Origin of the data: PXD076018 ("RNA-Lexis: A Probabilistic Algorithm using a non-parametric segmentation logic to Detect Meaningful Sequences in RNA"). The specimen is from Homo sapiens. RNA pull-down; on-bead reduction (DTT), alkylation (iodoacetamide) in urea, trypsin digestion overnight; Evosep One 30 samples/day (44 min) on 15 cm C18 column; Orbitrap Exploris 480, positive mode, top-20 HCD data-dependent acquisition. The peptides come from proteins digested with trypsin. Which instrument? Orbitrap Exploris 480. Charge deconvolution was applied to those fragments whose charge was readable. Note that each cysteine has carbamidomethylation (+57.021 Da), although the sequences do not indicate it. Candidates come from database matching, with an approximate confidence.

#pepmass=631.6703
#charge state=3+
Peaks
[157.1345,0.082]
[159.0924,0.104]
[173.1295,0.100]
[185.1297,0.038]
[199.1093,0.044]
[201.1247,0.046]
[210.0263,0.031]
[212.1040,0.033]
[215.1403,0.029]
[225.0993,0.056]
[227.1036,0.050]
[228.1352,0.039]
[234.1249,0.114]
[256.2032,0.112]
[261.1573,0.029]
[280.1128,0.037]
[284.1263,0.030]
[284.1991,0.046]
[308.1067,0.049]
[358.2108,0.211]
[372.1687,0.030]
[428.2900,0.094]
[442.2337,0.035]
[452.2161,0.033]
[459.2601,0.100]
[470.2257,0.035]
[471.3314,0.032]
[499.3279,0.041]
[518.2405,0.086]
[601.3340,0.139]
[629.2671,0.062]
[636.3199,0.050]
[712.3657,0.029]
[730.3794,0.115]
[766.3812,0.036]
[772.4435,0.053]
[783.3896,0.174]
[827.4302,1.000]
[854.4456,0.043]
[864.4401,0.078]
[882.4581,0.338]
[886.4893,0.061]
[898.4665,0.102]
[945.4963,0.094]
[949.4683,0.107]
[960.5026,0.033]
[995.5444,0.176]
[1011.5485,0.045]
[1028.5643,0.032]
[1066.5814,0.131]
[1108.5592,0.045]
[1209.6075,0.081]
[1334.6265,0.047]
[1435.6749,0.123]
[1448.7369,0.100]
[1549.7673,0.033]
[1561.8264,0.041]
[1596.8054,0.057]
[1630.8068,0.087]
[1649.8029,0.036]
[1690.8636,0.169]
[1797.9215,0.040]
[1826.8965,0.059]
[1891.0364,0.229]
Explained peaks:
261.1573  y2 +NK
358.2108  y3 +P
601.3340  y6 +GSV
730.3794  y7 +E
827.4302  y8 +P
898.4665  y9 +A
1011.5485  y10 +L
636.3199  b5
783.3896  b6 +F
882.4581  b7 +V
995.5444  b8 +L
1066.5814  b9 +A
712.3657  y7-H2O
518.2405  b4-NH3
864.4401  b7-H2O
157.1345  int. LA-CO
185.1297  int. LA
199.1093  int. PE-CO
212.1040  int. PN
227.1036  int. PE
284.1263  int. PEG
284.1991  int. VLA
470.2257  int. PEGSV
Candidates, best first: {"KFMQTFVLAPEGSVPNK": "secure, 99%"}
Modified residues: none
Theoretical neutral mass: 1891.9866 Da
Precursor mass error: +1.3 ppm
Explained intensity: 53%
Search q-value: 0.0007
Protein: Ras GTPase-activating protein-binding protein 2 (G3BP2, Q9UN86)
Organism: Homo sapiens
Measured neutral mass: 1891.989 Da
Residues the ladder does not order: K1-T5, G12-V14, N16-K17